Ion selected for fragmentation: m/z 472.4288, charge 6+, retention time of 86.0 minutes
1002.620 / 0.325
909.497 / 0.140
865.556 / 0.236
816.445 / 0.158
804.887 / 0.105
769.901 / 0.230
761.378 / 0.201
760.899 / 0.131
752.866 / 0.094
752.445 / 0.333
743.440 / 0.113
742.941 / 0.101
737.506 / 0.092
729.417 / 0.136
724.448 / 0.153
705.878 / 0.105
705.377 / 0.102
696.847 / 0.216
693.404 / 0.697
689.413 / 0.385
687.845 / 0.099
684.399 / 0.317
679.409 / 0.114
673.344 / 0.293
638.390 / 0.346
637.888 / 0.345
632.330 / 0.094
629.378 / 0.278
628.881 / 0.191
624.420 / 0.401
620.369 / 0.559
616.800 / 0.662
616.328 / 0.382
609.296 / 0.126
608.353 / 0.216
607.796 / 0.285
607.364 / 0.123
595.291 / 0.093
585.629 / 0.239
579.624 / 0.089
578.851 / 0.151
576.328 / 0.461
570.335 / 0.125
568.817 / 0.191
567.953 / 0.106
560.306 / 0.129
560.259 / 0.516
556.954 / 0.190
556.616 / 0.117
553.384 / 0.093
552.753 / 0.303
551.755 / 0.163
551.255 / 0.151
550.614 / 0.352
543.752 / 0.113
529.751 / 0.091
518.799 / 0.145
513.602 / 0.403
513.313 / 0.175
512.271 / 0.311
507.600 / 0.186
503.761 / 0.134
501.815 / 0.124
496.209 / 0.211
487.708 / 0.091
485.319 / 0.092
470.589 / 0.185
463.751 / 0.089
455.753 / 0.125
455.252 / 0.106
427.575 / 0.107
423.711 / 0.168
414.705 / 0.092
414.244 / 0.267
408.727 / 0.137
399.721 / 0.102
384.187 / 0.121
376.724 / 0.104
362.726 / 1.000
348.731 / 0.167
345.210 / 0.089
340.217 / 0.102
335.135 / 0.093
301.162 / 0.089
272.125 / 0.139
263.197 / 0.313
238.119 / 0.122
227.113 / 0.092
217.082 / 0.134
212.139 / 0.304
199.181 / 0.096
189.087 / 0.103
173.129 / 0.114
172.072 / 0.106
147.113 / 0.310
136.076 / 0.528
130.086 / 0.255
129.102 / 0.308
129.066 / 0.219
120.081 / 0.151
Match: LLRGLAIQHPGTQVLIGTDSIPNLHK + a calcium ion in place of two protons (+37.947 Da) (site open) (high)
Observed mass: 2828.529 Da
Ion assignments: 693.404 b13 2+; 616.800 y11 2+; 620.369 b12-H2O 2+; 560.259 y10 2+; 624.420 b6; 1002.620 b9; 684.399 b13-H2O 2+; 147.113 y1; 129.102 y1-H2O; 212.139 b4-NH3 2+; 673.344 y12 2+; 607.796 y11-H2O 2+; 629.378 b12 2+; 130.086 y1-NH3; 865.556 b8; 608.353 y5; 551.755 y10-H2O 2+ M+1; 551.255 y10-H2O 2+; 578.851 b11 2+; 570.335 b11-NH3 2+; 501.815 b9 2+; 384.187 internal PGTQ; 743.440 b14 2+ M+1; 742.941 b14 2+; 199.181 a2; 553.384 b5; 737.506 b7

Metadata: Proteins were cut into peptides with trypsin. Measured on Orbitrap Exploris 480 (HCD).